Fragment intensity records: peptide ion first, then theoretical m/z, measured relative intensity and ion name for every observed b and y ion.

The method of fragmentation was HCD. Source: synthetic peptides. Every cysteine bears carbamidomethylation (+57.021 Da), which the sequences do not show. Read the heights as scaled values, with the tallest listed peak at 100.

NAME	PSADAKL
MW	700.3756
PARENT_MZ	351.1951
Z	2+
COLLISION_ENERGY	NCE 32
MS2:
> {132.102, 45} <y1>
> {185.092, 54} <b2>
> {256.129, 17} <b3>
> {260.197, 71} <y2>
> {331.234, 40} <y3>
> {371.156, 100} <b4>
> {442.193, 14} <b5>
> {446.261, 17} <y4>
> {517.298, 16} <y5>
> {604.330, 38} <y6>
//

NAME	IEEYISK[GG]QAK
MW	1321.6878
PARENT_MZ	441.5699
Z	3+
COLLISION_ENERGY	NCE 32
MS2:
> {147.113, 14} <y1>
> {218.150, 14} <y2>
> {243.134, 44} <b2>
> {338.193, 3} <y5²⁺>
> {346.208, 17} <y3>
> {372.177, 33} <b3>
> {394.735, 4} <y6²⁺>
> {476.267, 1} <y7²⁺>
> {535.240, 10} <b4>
> {588.346, 23} <y4>
> {648.324, 1} <b5>
> {675.378, 100} <y5>
> {788.462, 34} <y6>
> {951.526, 14} <y7>
//

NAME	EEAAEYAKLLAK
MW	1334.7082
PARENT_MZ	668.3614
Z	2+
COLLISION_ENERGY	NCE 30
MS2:
> {147.113, 68} <y1>
> {218.150, 100} <y2>
> {259.092, 5} <b2>
> {330.130, 7} <b3>
> {331.234, 55} <y3>
> {401.167, 7} <b4>
> {444.318, 28} <y4>
> {446.706, 28} <b8²⁺>
> {503.248, 15} <b9²⁺>
> {530.209, 3} <b5>
> {559.790, 6} <b10²⁺>
> {595.309, 1} <b11²⁺>
> {693.273, 5} <b6>
> {764.310, 11} <b7>
> {892.405, 71} <b8>
> {1005.489, 88} <b9>
> {1118.573, 32} <b10>
> {1189.610, 23} <b11>
//

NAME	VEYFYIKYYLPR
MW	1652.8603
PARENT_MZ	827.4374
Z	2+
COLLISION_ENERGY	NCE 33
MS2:
> {175.119, 9} <y1>
> {229.118, 99} <b2>
> {272.172, 29} <y2>
> {385.256, 15} <y3>
> {392.182, 65} <b3>
> {420.242, 8} <y6²⁺>
> {476.784, 4} <y7²⁺>
> {539.250, 15} <b4>
> {548.319, 28} <y4>
> {558.316, 13} <y8²⁺>
> {631.850, 21} <y9²⁺>
> {702.313, 7} <b5>
> {711.382, 77} <y5>
> {713.382, 31} <y10²⁺>
> {777.903, 14} <y11²⁺>
> {815.397, 2} <b6>
> {839.477, 100} <y6>
> {952.561, 72} <y7>
> {1106.556, 3} <b8>
> {1115.625, 73} <y8>
> {1262.693, 36} <y9>
> {1269.619, 1} <b9>
> {1425.757, 22} <y10>
> {1554.799, 3} <y11>
//